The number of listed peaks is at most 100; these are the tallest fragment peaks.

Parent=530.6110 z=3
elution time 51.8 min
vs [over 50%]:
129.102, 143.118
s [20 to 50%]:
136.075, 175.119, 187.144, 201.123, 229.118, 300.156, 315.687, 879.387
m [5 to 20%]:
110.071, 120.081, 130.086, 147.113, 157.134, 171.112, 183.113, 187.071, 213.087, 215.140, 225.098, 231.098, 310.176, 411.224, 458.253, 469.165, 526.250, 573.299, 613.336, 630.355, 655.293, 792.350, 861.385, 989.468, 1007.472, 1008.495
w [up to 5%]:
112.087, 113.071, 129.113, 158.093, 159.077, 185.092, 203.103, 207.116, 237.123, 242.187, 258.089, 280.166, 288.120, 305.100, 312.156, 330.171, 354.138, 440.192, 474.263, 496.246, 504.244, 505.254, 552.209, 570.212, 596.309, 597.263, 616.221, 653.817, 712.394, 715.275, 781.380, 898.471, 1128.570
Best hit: GILDALKSHEDTYK 0.99
PTMs: none | Molecular formula: C70H112N18O24 | Theoretical neutral mass: 1588.8097 Da | Share of listed intensity explained: 66% | Precursor neutral mass: 1588.811 Da | Residues the ladder does not order: G1-I2, A5-L6
Peaks accounted for: 143.118 -> a2 | 129.102 -> y1-H2O | 229.118 -> int. LD | 201.123 -> int. LD-CO | 879.387 -> y7 | 300.156 -> int. LDA | 136.075 -> Y immonium | 130.086 -> y1-NH3 | 171.112 -> b2 | 147.113 -> y1 | 110.071 -> H immonium | 1007.472 -> y8 | 225.098 -> int. SH | 792.350 -> y6 | 187.071 -> int. DA | 310.176 -> y2 | 655.293 -> y5 | 469.165 -> int. SHED | 526.250 -> y4 | 411.224 -> y3 | 989.468 -> y8-H2O | 504.244 -> y8^2 | 159.077 -> int. DA-CO | 242.187 -> int. LK | 596.309 -> y10^2 | 653.817 -> y11^2 | 440.192 -> y7^2

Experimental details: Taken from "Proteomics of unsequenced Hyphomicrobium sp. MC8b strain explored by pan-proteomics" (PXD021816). Species: Hyphomicrobium sp. MC8b. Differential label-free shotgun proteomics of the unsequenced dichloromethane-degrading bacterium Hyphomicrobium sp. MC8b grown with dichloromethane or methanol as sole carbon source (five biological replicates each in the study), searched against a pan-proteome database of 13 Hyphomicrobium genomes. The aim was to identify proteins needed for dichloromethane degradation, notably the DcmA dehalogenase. Experimental condition: strain: MC8b; material: cells; medium: mineral minimal medium; time: exponential phase; genome: PRJEB40967. Enzymatic digestion was performed using trypsin. Instrument | Q Exactive HF.